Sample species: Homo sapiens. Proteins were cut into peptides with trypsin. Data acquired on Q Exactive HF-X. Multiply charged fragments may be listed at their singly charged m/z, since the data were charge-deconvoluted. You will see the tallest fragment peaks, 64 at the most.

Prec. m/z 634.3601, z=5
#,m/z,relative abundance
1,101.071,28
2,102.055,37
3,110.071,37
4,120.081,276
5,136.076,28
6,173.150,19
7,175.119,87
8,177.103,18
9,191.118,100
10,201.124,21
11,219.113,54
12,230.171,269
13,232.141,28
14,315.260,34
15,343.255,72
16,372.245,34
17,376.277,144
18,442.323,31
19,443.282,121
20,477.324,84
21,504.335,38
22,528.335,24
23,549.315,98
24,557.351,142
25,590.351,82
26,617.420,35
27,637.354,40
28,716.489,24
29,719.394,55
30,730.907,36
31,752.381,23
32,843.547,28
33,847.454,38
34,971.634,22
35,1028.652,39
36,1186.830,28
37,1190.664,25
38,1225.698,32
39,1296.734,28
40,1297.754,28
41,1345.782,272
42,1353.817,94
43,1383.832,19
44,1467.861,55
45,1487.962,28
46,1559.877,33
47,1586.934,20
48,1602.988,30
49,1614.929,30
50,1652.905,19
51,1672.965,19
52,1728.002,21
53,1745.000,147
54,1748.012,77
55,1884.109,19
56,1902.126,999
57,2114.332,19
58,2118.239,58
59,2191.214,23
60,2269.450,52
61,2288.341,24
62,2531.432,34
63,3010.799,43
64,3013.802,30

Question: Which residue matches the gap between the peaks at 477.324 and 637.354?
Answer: They sit 160.030 apart, and that matches cysteine (C) with carbamidomethylation (residue mass 160.031).

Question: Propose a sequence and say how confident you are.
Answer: (tmt)-AAAFEQLQK(tmt)WK(tmt)EVAQDC(cam)TK(tmt) (confidence 0.99)

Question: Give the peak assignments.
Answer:
101.071  imm(Q)
102.055  imm(E)
120.081  imm(F)
230.171  intact tag
372.245  b2+
376.277  y1+
443.282  b3+
477.324  y2+
590.351  b4+
637.354  y3+
719.394  b5+
752.381  y4+
847.454  b6+
2118.239  b12+
2191.214  y12-NH3+
2288.341  b14+
2531.432  b16+

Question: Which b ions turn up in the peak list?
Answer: b2, b3, b4, b5, b6, b12, b14 and b16.